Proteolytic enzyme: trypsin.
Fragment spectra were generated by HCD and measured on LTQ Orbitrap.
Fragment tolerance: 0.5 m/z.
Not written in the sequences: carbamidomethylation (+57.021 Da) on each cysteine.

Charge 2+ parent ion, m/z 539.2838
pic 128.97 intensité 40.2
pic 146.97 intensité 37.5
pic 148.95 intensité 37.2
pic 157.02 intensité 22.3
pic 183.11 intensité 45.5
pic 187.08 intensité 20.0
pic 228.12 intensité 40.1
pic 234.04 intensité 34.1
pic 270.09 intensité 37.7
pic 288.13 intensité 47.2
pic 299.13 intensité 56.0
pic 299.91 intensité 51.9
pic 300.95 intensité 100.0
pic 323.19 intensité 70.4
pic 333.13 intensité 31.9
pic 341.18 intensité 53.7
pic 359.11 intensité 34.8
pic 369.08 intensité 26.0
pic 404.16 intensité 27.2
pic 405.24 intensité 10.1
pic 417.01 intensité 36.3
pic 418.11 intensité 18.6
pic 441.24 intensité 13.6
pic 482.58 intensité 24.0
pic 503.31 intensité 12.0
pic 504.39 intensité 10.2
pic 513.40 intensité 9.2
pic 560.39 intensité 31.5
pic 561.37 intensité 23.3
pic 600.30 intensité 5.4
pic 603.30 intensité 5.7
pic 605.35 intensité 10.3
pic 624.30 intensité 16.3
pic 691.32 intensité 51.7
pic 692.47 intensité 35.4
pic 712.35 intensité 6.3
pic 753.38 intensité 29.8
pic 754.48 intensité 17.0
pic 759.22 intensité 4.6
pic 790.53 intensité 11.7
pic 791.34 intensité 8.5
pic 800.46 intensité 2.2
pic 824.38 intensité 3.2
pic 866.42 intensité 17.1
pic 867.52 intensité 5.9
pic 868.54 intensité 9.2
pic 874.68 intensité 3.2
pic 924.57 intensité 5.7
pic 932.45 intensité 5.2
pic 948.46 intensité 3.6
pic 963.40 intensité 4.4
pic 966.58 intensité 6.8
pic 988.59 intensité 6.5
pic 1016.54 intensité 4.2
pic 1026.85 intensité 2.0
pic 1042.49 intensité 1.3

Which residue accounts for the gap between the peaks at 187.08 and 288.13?
The step is 101.05; threonine (T) has residue mass 101.05 and matches it.

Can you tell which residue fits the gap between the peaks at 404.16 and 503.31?
Measured gap 99.15 versus residue mass 99.07: a match to valine (V).

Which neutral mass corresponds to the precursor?
The m/z less the proton mass (1.00728), all multiplied by 2, is 1076.553 Da.

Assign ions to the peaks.
691.32 y7+
288.13 b3+
128.97 y1-H2O+
270.09 b3-H2O+
146.97 y1+
359.11 a4+
234.04 y2+
333.13 y3+
560.39 y6+
404.16 y4+
369.08 b4-H2O+
187.08 b2+
503.31 y5+
790.53 y8+
405.24 y4+ isotope
948.46 y10+

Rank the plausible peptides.
  EGTVMGVAVSK: 99%

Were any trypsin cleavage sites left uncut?
Zero missed sites.